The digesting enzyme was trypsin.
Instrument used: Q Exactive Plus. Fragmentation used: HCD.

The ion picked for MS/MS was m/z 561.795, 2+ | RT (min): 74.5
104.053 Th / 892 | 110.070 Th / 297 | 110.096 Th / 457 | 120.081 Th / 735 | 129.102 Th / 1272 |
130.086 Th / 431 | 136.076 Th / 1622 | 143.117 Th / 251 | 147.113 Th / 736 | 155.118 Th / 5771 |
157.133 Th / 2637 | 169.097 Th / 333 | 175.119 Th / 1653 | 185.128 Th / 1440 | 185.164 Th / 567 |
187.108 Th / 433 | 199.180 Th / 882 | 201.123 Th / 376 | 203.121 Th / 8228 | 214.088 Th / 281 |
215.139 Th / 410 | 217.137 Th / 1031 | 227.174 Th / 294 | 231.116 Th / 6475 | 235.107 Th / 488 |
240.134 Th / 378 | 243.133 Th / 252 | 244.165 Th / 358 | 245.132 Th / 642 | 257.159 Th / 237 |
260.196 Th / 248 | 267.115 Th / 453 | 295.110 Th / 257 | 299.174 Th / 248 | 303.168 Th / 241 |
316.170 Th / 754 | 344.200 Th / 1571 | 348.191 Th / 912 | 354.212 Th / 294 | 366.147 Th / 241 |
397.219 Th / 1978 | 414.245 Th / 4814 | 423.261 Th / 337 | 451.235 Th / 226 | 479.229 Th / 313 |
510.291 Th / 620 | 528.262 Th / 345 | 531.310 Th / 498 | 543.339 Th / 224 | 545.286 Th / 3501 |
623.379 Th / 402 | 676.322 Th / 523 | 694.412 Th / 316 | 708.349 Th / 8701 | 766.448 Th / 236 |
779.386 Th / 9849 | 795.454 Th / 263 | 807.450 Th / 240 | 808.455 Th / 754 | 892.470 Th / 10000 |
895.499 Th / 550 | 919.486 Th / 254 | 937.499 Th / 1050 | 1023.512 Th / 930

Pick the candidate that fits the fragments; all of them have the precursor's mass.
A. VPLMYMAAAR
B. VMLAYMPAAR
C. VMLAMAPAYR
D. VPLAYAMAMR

B (VMLAYMPAAR). b and y ions matched in the spectrum: 2 for A, 9 for B, 7 for C and 2 for D.

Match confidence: 0.99
Assignments:
175.119 y1
414.245 y4
545.286 y5
708.349 y6
779.386 y7
892.470 y8
1023.512 y9
231.116 b2
344.200 b3
397.219 y4-17
528.262 y5-17
203.121 a2
157.133 internal-LA-28
169.097 internal-PA
185.128 internal-LA
217.137 internal-ML-28
235.107 internal-AY
240.134 internal-PAA
245.132 internal-ML
267.115 internal-YM-28
295.110 internal-YM
316.170 internal-MLA
348.191 internal-LAY
366.147 internal-AYM
479.229 internal-MLAY
104.053 immonium M
136.076 immonium Y